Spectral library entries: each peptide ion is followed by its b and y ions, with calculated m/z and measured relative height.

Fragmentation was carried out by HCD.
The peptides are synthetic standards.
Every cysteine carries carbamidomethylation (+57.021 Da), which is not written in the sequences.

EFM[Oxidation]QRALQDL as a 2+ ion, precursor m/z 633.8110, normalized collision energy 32
132.102 90 y1+
247.129 100 y2+
375.187 26 y3+
708.313 19 b5+
715.410 33 y6+
779.350 26 b6+
843.468 57 y7+
892.435 85 b7+
990.504 36 y8+
1020.493 39 b8+
1135.520 22 b9+

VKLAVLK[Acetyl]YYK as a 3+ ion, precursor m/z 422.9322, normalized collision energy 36
147.113 67 y1+
228.171 18 b2+
310.176 100 y2+
322.176 4 y4++
341.255 10 b3+
378.718 2 y5++
412.292 57 b4+
473.239 80 y3+
511.360 25 b5+
624.444 13 b6+
643.345 88 y4+
756.429 28 y5+
855.497 6 y6+
926.535 9 y7+

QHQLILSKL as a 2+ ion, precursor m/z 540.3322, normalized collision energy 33
132.102 93 y1+
260.197 100 y2+
266.125 63 b2+
347.229 70 y3+
394.183 41 b3+
460.313 39 y4+
474.785 41 b8++
476.303 24 y8++
507.267 43 b4+
620.352 41 b5+
733.436 41 b6+
814.540 30 y7+

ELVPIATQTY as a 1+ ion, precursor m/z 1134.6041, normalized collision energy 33
182.081 12 y1+
243.134 49 b2+
342.202 24 b3+
411.187 6 y3+
439.255 21 b4+
512.235 10 y4+
552.339 9 b5+
583.272 9 y5+
623.376 15 b6+
724.424 6 b7+
793.409 100 y7+
852.483 5 b8+
892.477 6 y8+
953.530 2 b9+

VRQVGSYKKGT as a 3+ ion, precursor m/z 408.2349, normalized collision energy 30
120.066 20 y1+
192.621 17 b3++
256.177 22 b2+
298.674 15 y5++
305.182 38 y3+
342.190 23 y6++
370.701 15 y7++
384.235 100 b3+
433.277 37 y4+
523.809 18 b9++
540.325 45 b5+
552.320 33 b10++
596.340 17 y5+
627.357 32 b6+
683.372 27 y6+
740.394 27 y7+
790.421 15 b7+
918.516 15 b8+

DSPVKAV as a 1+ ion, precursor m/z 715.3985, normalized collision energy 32
189.123 1 y2+
203.066 2 b2+
300.119 50 b3+
317.218 100 y3+
399.187 58 b4+
416.287 4 y4+
513.340 54 y5+
527.282 15 b5+
598.320 84 b6+
600.372 22 y6+

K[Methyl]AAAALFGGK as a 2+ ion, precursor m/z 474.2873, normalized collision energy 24
147.113 42 y1+
204.134 44 y2+
261.156 70 y3+
356.229 7 b4+
408.224 57 y4+
427.266 17 b5+
521.308 9 y5+
540.350 56 b6+
592.345 16 y6+
663.382 23 y7+
687.419 58 b7+
734.420 82 y8+
744.440 41 b8+
801.462 55 b9+
805.457 100 y9+

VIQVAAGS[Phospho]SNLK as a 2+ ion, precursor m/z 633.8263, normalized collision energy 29
147.113 17 y1+
213.160 39 b2+
260.197 11 y2+
341.218 100 b3+
440.287 18 b4+
461.272 16 y4+
685.292 16 y6+
756.329 28 y7+
827.366 71 y8+
926.434 43 y9+

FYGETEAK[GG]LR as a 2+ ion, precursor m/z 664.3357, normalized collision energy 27
175.119 8 y1+
288.203 6 y2+
311.139 17 b2+
368.160 10 b3+
509.270 10 y8++
530.341 8 y3+
590.801 21 y9++
601.378 14 y4+
730.421 18 y5+
831.468 41 y6+
960.511 15 y7+
1017.532 100 y8+
1180.596 8 y9+

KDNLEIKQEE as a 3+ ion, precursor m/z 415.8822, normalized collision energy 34
148.060 100 y1+
244.129 21 b2+
277.103 1 y2+
358.172 57 b3+
405.162 12 y3+
421.243 1 b7++
471.256 50 b4+
485.272 9 b8++
533.257 35 y4+
549.793 9 b9++
600.299 24 b5+
646.341 23 y5+
713.383 15 b6+
775.383 2 y6+
841.478 5 b7+

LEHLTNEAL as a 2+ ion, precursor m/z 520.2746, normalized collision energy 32
132.102 79 y1+
203.139 36 y2+
243.134 2 b2+
297.666 1 b5++
332.182 4 y3+
354.687 8 b6++
380.193 55 b3+
419.209 23 b7++
454.727 3 b8++
493.277 29 b4+
594.325 23 b5+
708.367 39 b6+
797.415 2 y7+
837.410 100 b7+
908.447 31 b8+

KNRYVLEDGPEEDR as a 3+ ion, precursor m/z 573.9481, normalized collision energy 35
175.119 44 y1+
290.146 30 y2+
323.146 49 y5++
331.193 20 b5++
351.656 12 y6++
387.735 19 b6++
419.188 27 y3+
452.256 18 b7++
509.769 13 b8++
538.280 5 b9++
548.231 37 y4+
562.310 5 b4+
645.284 49 y5+
661.378 27 b5+
702.305 100 y6+
739.350 5 y12++
774.462 14 b6+
796.371 28 y13++
817.332 52 y7+
903.505 11 b7+
946.375 32 y8+
1018.532 21 b8+
1059.459 11 y9+
1075.553 11 b9+

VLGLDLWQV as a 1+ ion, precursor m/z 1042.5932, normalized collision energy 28
213.160 17 b2+
246.145 23 y2+
270.181 18 b3+
383.265 7 b4+
432.224 37 y3+
498.292 100 b5+
545.308 5 y4+
611.376 54 b6+
660.335 2 y5+
797.456 62 b7+
830.441 3 y7+
925.514 33 b8+
943.525 6 y8+